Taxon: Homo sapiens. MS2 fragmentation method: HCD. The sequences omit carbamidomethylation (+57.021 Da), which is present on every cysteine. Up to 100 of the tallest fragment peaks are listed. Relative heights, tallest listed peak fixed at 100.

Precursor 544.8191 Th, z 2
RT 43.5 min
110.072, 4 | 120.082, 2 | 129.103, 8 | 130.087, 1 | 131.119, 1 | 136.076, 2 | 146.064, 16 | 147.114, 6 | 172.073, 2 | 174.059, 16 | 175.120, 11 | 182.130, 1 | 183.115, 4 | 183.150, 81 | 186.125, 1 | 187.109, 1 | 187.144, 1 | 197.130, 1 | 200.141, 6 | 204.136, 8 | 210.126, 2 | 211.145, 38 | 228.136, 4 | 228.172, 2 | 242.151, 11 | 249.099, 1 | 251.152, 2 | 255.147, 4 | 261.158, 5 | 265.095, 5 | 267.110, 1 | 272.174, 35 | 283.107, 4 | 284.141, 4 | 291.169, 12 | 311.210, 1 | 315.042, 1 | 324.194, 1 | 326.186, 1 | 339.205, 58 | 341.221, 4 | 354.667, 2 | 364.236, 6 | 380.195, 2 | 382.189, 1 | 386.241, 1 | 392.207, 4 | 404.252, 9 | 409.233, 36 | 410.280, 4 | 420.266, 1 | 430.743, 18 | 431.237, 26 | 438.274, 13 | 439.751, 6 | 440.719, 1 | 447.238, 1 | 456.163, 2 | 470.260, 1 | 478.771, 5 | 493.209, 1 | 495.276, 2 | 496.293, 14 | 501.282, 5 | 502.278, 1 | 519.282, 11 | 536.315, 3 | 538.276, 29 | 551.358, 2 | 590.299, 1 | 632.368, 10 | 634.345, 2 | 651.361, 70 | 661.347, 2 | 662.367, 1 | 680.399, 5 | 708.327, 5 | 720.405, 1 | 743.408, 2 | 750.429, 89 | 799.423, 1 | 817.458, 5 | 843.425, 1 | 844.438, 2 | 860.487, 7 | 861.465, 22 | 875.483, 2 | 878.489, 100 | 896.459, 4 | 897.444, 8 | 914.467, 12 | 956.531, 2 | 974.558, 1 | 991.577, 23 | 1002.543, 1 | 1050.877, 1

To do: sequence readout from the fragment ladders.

Neutral mass 1087.624 Da (precursor m/z 544.8191, 2+).

y ladder (C-terminus first), start = water + proton (19.018):
y1 175.120: +156.102 = R
y2 272.174: +97.054 = P
y3 409.233: +137.059 = H
y4 538.276: +129.043 = E
y5 651.361: +113.085 = L/I
y6 750.429: +99.068 = V
y7 878.489: +128.060 = Q
y8 991.577: +113.088 = L/I
From the last y ion up to MH+: 97.05 = P

The b ions, taken from the N-terminus, build up from a proton (1.007):
b2 211.145: +210.138 = a gap that could be L/I + P
b3 339.205: +128.060 = Q
b4 438.274: +99.069 = V
b5 551.358: +113.084 = L/I
b6 680.399: +129.041 = E
b7 817.458: +137.059 = H
Mass difference, last b ion to MH+ minus H2O: 253.16 = a gap that could be P + R

PLQVLEHPR, calculated mass 1087.614 Da, is the peptide that was matched. The ladders do not distinguish L from I.

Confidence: confident, 99%
Matched peaks: y1 175.120, y2 272.174, y3 409.233, y4 538.276, y5 651.361, y5++ 326.186, y6 750.429, y7 878.489, y7++ 439.751, y8 991.577, y8++ 496.293, b2 211.145, b3 339.205, b4 438.274, b5 551.358, b6 680.399, b7 817.458, y2-NH3 255.147, y3-NH3 392.207, y7-NH3 861.465, y7-H2O++ 430.743, y7-NH3++ 431.237, b4-H2O 420.266, a2 183.150, a3 311.210, a4 410.280, QV-CO internal 200.141, QV internal 228.136, LQ internal 242.151, EH-H2O internal 249.099, EH internal 267.110, LQV internal 341.221, LEH internal 380.195, imm(H) 110.072